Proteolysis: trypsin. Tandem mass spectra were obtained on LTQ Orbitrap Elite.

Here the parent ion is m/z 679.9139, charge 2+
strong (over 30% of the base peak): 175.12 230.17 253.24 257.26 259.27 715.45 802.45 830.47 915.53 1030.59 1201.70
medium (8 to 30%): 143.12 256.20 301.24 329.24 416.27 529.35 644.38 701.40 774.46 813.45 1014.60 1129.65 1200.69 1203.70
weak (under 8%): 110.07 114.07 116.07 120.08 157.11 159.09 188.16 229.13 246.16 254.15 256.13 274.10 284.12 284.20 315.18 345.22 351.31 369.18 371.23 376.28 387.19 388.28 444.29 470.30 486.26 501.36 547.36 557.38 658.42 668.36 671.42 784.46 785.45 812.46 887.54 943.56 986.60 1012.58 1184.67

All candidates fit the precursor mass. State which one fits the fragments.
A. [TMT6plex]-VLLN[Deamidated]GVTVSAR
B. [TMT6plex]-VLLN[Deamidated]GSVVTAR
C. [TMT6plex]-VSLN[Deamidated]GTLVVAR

C; [TMT6plex]-VSLN[Deamidated]GTLVVAR.

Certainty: firm, 99%
What each peak is: 715.45 [y7] | 230.17 [intact tag] | 830.47 [y8] | 802.45 [b6] | 915.53 [b7] | 175.12 [y1] | 1030.59 [y10] | 644.38 [b4] | 301.24 [a1] | 1014.60 [b8] | 329.24 [b1] | 416.27 [b2] | 701.40 [b5] | 529.35 [b3] | 813.45 [y8-NH3] | 774.46 [a6] | 887.54 [a7] | 345.22 [y3] | 229.13 [y2-NH3] | 943.56 [y9] | 812.46 [y8-H2O] | 371.23 [int. GTLV] | 246.16 [y2] | 557.38 [y5] | 501.36 [a3] | 444.29 [y4] | 387.19 [int. LN[Deamidated]GT] | 658.42 [y6] | 1012.58 [y10-H2O] | 274.10 [int. N[Deamidated]GT] | 388.28 [a2] | 157.11 [y1-H2O]